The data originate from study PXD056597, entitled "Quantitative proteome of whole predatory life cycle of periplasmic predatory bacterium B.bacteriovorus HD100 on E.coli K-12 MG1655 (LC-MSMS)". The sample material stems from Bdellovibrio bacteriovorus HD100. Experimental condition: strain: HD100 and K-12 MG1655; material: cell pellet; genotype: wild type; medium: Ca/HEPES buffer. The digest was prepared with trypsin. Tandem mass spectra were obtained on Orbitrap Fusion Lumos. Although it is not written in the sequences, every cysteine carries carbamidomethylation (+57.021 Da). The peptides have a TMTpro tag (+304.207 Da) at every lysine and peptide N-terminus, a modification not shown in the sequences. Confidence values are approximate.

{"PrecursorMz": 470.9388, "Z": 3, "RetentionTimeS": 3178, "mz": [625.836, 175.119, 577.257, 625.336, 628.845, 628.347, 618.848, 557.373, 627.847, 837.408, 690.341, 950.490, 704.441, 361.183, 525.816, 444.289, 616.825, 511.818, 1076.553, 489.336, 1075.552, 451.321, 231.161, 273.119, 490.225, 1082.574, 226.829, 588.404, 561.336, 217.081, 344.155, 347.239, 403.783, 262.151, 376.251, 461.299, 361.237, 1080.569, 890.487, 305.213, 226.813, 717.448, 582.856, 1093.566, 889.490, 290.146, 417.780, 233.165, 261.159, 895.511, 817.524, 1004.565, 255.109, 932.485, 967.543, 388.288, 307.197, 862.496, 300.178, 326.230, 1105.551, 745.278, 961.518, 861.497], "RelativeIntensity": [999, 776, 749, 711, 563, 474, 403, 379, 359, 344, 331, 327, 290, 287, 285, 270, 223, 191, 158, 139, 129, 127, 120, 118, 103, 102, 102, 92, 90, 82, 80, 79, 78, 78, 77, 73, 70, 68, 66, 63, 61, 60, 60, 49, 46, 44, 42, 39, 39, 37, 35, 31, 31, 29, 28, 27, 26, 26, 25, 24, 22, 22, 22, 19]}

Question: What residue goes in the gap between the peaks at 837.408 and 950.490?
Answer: Subtraction gives 113.082, which matches the residue mass of leucine or isoleucine (L/I) (113.084).

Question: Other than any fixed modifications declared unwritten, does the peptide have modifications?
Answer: No, there is none to report.

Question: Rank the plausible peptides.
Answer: RLFISEADR - 99%

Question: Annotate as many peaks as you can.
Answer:
- 175.119: y1
- 217.081: int SE
- 231.161: b1²⁺
- 233.165: int LF-CO
- 261.159: int LF
- 273.119: y2-NH3
- 290.146: y2
- 305.213: whole tag
- 344.155: y3-NH3
- 361.183: y3
- 361.237: b3²⁺
- 417.780: b4²⁺
- 461.299: b5²⁺
- 490.225: y4
- 525.816: b6²⁺
- 557.373: b2-NH3
- 561.336: b7²⁺
- 577.257: y5
- 618.848: b8²⁺
- 690.341: y6
- 704.441: b3-NH3
- 817.524: b4-NH3
- 837.408: y7
- 932.485: y8-H2O
- 950.490: y8

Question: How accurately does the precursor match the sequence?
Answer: We calculate m/z 470.9390, so the error is -0.4 ppm.

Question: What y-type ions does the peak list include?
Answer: y1, y2, y3, y4, y5, y6, y7 and y8.